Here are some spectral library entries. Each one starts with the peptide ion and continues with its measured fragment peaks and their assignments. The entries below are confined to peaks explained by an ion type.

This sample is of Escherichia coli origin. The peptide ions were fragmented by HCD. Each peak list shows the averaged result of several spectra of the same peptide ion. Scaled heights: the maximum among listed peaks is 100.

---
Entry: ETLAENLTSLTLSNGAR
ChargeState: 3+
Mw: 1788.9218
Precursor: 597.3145
peaks:
- Mz: 175.1189
  h: 28
  ann: "y1"
- Mz: 203.1024
  h: 10
  ann: "a2"
- Mz: 213.0870
  h: 18
  ann: "b2-H2O"
- Mz: 231.0974
  h: 6
  ann: "b2"
- Mz: 303.1775
  h: 11
  ann: "y3"
- Mz: 314.1711
  h: 5
  ann: "internal LAE"
- Mz: 315.1298
  h: 13
  ann: "internal AEN"
- Mz: 326.1701
  h: 25
  ann: "b3-H2O"
- Mz: 357.1767
  h: 4
  ann: "internal ENL"
- Mz: 397.2088
  h: 18
  ann: "b4-H2O"
- Mz: 400.1920
  h: 4
  ann: "y4-NH3"
- Mz: 417.2198
  h: 21
  ann: "y4"
- Mz: 487.2245
  h: 5
  ann: "y5-NH3"
- Mz: 504.2514
  h: 100
  ann: "y5"
- Mz: 526.2502
  h: 4
  ann: "b5-H2O"
- Mz: 617.3360
  h: 64
  ann: "y6"
- Mz: 658.3028
  h: 10
  ann: "b6"
- Mz: 718.3840
  h: 86
  ann: "y7"
- Mz: 753.3779
  h: 14
  ann: "b7-H2O"
- Mz: 771.3875
  h: 12
  ann: "b7"
- Mz: 831.4661
  h: 17
  ann: "y8"
- Mz: 900.4857
  h: 10
  ann: "y9-H2O"
- Mz: 918.5012
  h: 38
  ann: "y9"
- Mz: 1001.5275
  h: 6
  ann: "y10-H2O"
- Mz: 1019.5472
  h: 14
  ann: "y10"
Confidence: 0.99

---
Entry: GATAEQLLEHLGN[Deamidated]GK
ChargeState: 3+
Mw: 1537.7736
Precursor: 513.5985
peaks:
- Mz: 110.0718
  h: 85
  ann: "imm(H)"
- Mz: 129.0663
  h: 73
  ann: "b2"
- Mz: 129.1027
  h: 100
  ann: "y1-H2O"
- Mz: 130.0867
  h: 33
  ann: "y1-NH3"
- Mz: 143.1183
  h: 15
  ann: "internal LG-CO"
- Mz: 147.1132
  h: 46
  ann: "y1"
- Mz: 171.1134
  h: 12
  ann: "internal LG"
- Mz: 186.1240
  h: 17
  ann: "y2-H2O"
- Mz: 187.1081
  h: 17
  ann: "y2-NH3"
- Mz: 199.1809
  h: 21
  ann: "internal LL-CO"
- Mz: 201.0875
  h: 25
  ann: "internal AE"
- Mz: 204.1348
  h: 98
  ann: "y2"
- Mz: 212.1035
  h: 49
  ann: "b3-H2O"
- Mz: 214.1555
  h: 15
  ann: "internal QL-CO"
- Mz: 215.1397
  h: 30
  ann: "internal LE-CO"
- Mz: 227.1762
  h: 16
  ann: "internal LL"
- Mz: 230.1140
  h: 34
  ann: "b3"
- Mz: 240.0984
  h: 33
  ann: "internal EQ-H2O"
- Mz: 242.1505
  h: 14
  ann: "internal QL"
- Mz: 243.1345
  h: 10
  ann: "internal LE"
- Mz: 249.0986
  h: 11
  ann: "internal EH-H2O"
- Mz: 251.1509
  h: 16
  ann: "internal HL"
- Mz: 258.1090
  h: 37
  ann: "internal EQ"
- Mz: 267.1092
  h: 18
  ann: "internal EH"
- Mz: 283.1409
  h: 27
  ann: "b4-H2O"
- Mz: 301.1521
  h: 13
  ann: "b4"
- Mz: 302.1350
  h: 11
  ann: "y3-NH3"
- Mz: 313.6673
  h: 17
  ann: "y6++"
- Mz: 319.1619
  h: 29
  ann: "y3"
- Mz: 329.1468
  h: 26
  ann: "internal AEQ"
- Mz: 353.1827
  h: 19
  ann: "internal EQL-H2O"
- Mz: 358.1729
  h: 12
  ann: "y4-H2O"
- Mz: 371.1938
  h: 11
  ann: "internal EQL"
- Mz: 376.1836
  h: 60
  ann: "y4"
- Mz: 412.1840
  h: 13
  ann: "b5-H2O"
- Mz: 423.1994
  h: 18
  ann: "internal HLGN[Deamidated]"
- Mz: 434.7306
  h: 14
  ann: "y8++"
- Mz: 489.2682
  h: 45
  ann: "y5"
- Mz: 546.7921
  h: 33
  ann: "y10-NH3++"
- Mz: 602.3074
  h: 14
  ann: "b12-NH3++"
- Mz: 610.8192
  h: 29
  ann: "b12++"
- Mz: 619.8250
  h: 26
  ann: "y11++"
- Mz: 626.3273
  h: 49
  ann: "y6"
- Mz: 737.3583
  h: 16
  ann: "y7-H2O"
- Mz: 755.3690
  h: 43
  ann: "y7"
- Mz: 868.4547
  h: 49
  ann: "y8"
- Mz: 981.5371
  h: 31
  ann: "y9"
Confidence: 0.99

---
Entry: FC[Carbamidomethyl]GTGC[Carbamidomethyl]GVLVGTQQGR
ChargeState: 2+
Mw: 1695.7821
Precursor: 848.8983
peaks:
- Mz: 120.0817
  h: 17
  ann: "imm(F)"
- Mz: 158.0933
  h: 1
  ann: "y1-NH3"
- Mz: 175.1200
  h: 10
  ann: "y1"
- Mz: 232.1416
  h: 7
  ann: "y2"
- Mz: 343.1743
  h: 2
  ann: "y3-NH3"
- Mz: 360.2007
  h: 6
  ann: "y3"
- Mz: 438.1841
  h: 2
  ann: "a4"
- Mz: 448.1670
  h: 4
  ann: "b4-H2O"
- Mz: 466.1799
  h: 9
  ann: "b4"
- Mz: 471.2347
  h: 1
  ann: "y4-NH3"
- Mz: 488.2602
  h: 7
  ann: "y4"
- Mz: 589.3088
  h: 10
  ann: "y5"
- Mz: 628.3186
  h: 4
  ann: "y6-H2O"
- Mz: 629.3062
  h: 4
  ann: "y6-NH3"
- Mz: 646.3302
  h: 100
  ann: "y6"
- Mz: 727.3883
  h: 2
  ann: "y7-H2O"
- Mz: 728.3763
  h: 2
  ann: "y7-NH3"
- Mz: 745.3992
  h: 60
  ann: "y7"
- Mz: 840.4727
  h: 2
  ann: "y8-H2O"
- Mz: 841.4607
  h: 3
  ann: "y8-NH3"
- Mz: 858.4838
  h: 84
  ann: "y8"
- Mz: 957.5532
  h: 11
  ann: "y9"
- Mz: 997.5512
  h: 2
  ann: "y10-NH3"
- Mz: 1014.5746
  h: 42
  ann: "y10"
Confidence: 0.99

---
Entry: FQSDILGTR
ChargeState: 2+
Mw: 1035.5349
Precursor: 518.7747
peaks:
- Mz: 101.0709
  h: 18
  ann: "imm(Q)"
- Mz: 112.0869
  h: 2
  ann: "imm(R-NH3)"
- Mz: 120.0809
  h: 100
  ann: "imm(F)"
- Mz: 143.1179
  h: 3
  ann: "internal LG-CO"
- Mz: 157.1086
  h: 1
  ann: "y1-H2O"
- Mz: 158.0922
  h: 6
  ann: "y1-NH3"
- Mz: 159.0769
  h: 2
  ann: "internal GT"
- Mz: 171.1128
  h: 3
  ann: "internal LG"
- Mz: 175.1190
  h: 17
  ann: "y1"
- Mz: 185.0556
  h: 3
  ann: "internal SD-H2O"
- Mz: 198.0873
  h: 2
  ann: "internal QS-H2O"
- Mz: 203.0668
  h: 2
  ann: "internal SD"
- Mz: 216.0979
  h: 2
  ann: "internal QS"
- Mz: 248.1395
  h: 2
  ann: "a2"
- Mz: 259.1081
  h: 7
  ann: "b2-NH3"
- Mz: 259.1405
  h: 3
  ann: "y2-NH3"
- Mz: 276.1341
  h: 9
  ann: "b2"
- Mz: 276.1665
  h: 2
  ann: "y2"
- Mz: 316.1551
  h: 7
  ann: "internal SDI"
- Mz: 333.1880
  h: 11
  ann: "y3"
- Mz: 429.2447
  h: 4
  ann: "y4-NH3"
- Mz: 436.2369
  h: 4
  ann: "y8-H2O++"
- Mz: 446.2728
  h: 12
  ann: "y4"
- Mz: 559.3566
  h: 21
  ann: "y5"
- Mz: 674.3833
  h: 8
  ann: "y6"
- Mz: 743.4032
  h: 3
  ann: "y7-H2O"
- Mz: 761.4145
  h: 42
  ann: "y7"
- Mz: 871.4648
  h: 2
  ann: "y8-H2O"
- Mz: 872.4479
  h: 12
  ann: "y8-NH3"
- Mz: 889.4741
  h: 5
  ann: "y8"
Confidence: 0.99

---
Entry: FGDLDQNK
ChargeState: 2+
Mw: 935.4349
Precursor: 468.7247
peaks:
- Mz: 84.0449
  h: 3
  ann: "imm(Q-NH3)"
- Mz: 84.0813
  h: 9
  ann: "imm(K-NH3)"
- Mz: 86.0969
  h: 19
  ann: "imm(L/I)"
- Mz: 101.0712
  h: 3
  ann: "imm(Q)"
- Mz: 120.0808
  h: 100
  ann: "imm(F)"
- Mz: 129.1022
  h: 16
  ann: "y1-H2O"
- Mz: 130.0861
  h: 4
  ann: "y1-NH3"
- Mz: 147.1127
  h: 7
  ann: "y1"
- Mz: 177.1021
  h: 9
  ann: "a2"
- Mz: 205.0970
  h: 10
  ann: "b2"
- Mz: 244.0924
  h: 2
  ann: "internal DQ"
- Mz: 244.1290
  h: 2
  ann: "y2-NH3"
- Mz: 261.1553
  h: 6
  ann: "y2"
- Mz: 320.1237
  h: 9
  ann: "b3"
- Mz: 371.2027
  h: 2
  ann: "y3-H2O"
- Mz: 372.1875
  h: 4
  ann: "y3-NH3"
- Mz: 389.2137
  h: 3
  ann: "y3"
- Mz: 504.2407
  h: 6
  ann: "y4"
- Mz: 617.3243
  h: 6
  ann: "y5"
- Mz: 732.3513
  h: 6
  ann: "y6"
- Mz: 789.3718
  h: 14
  ann: "y7"
Confidence: 0.99